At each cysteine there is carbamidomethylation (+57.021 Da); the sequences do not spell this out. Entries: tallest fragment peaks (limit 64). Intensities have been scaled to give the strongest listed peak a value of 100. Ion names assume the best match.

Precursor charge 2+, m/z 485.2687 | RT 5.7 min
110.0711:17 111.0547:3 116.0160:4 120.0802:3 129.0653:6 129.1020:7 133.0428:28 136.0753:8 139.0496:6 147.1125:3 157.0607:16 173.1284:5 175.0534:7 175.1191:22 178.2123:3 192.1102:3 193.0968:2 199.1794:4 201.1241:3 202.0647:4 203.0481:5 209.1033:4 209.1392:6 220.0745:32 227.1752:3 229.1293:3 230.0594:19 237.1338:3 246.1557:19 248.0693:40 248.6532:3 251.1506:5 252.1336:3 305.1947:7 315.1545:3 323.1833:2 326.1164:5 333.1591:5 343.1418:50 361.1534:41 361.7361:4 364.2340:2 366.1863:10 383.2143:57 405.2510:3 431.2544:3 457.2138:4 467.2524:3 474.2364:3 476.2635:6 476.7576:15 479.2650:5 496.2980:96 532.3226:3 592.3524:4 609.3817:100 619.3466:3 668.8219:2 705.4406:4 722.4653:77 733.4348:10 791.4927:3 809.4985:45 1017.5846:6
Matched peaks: y1 +R 175.1191; y2 +A 246.1557; y3 +H 383.2143; y4 +L 496.2980; y4^2 248.6532; y5 +L 609.3817; y5^2 305.1947; y6 +L 722.4653; y6^2 361.7361; y7 +S 809.4985; y7^2 405.2510; b2 +CS 248.0693; b3 +L 361.1534; b4 +L 474.2364; y2-NH3 229.1293; y3-NH3 366.1863; y5-NH3 592.3524; y6-NH3 705.4406; y7-H2O 791.4927; b2-H2O 230.0594; b3-H2O 343.1418; a1 133.0428; a2 220.0745; a3 333.1591; parent-H2O^2 476.2635; parent-NH3^2 476.7576; internal SL-CO 173.1284; internal LL-CO 199.1794; internal SL 201.1241; internal HA 209.1033; internal LL 227.1752; internal LH 251.1506; internal LLH 364.2340; immonium H 110.0711
Putative peptide: CSLLLHAR
Confidence: 99%
Monoisotopic mass: 968.5226 Da; Matched intensity: 84%; Bond coverage: 7 of 7; Residues the ladder does not order: none

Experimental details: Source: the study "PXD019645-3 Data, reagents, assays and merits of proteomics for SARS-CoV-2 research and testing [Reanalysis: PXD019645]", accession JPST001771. Protease for the digest: trypsin. Run on Orbitrap Fusion Lumos.